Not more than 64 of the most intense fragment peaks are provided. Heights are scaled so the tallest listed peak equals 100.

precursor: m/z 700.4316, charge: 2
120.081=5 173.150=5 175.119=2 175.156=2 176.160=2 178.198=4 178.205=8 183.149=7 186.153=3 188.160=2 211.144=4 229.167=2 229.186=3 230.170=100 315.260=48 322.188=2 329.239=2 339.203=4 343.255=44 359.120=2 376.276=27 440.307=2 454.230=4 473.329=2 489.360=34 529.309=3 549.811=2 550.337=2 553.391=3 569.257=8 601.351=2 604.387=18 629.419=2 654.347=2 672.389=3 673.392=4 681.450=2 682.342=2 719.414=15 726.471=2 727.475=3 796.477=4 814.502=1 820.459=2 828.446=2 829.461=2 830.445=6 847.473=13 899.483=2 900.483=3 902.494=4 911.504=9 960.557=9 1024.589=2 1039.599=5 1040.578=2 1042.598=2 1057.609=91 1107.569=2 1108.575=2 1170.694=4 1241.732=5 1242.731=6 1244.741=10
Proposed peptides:
1. (tmt)-IPLQDDLK(tmt) 0.99
PTMs: a TMT 6/10/11-plex tag on the N-terminus and a TMT 6/10/11-plex tag on K8 | Formula: C58[13C]8H112N12[15N]2O18 | Mass error: -0.1 ppm | Bond coverage: 7 of 7 | From protein: Complement component C9 (C9, P06683) | Taxon: Mus musculus | Residues whose order the peaks leave open: none
Ion assignments:
internal-PL-CO	183.149
internal-PL	211.144
tag ion	230.170
a1+	315.260
internal-PLQ	339.203
b1+	343.255
internal-QDD	359.120
y1+	376.276
b2+	440.307
internal-PLQD	454.230
y2+	489.360
y7++	529.309
b3+	553.391
internal-PLQDD	569.257
y3+	604.387
b4+	681.450
internal-PLQDDL	682.342
y4+	719.414
b5+	796.477
y5-H2O+	829.461
y5-NH3+	830.445
y5+	847.473
b6+	911.504
y6+	960.557
b7+	1024.589
y7-H2O+	1039.599
y7-NH3+	1040.578
y7+	1057.609

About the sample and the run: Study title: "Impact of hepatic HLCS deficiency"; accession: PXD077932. Taxon: Mus musculus. Sample details: run type: fraction series; material: liver; genotype: Hlcs floxed; time: 24 h fasted; tmt mix: eGFP-injected control and iCre-injected Hlcs liver knockout; fraction: 6. Peptides were generated by digestion with trypsin. Peptides were fragmented with HCD and the spectra were recorded on Orbitrap Fusion Lumos.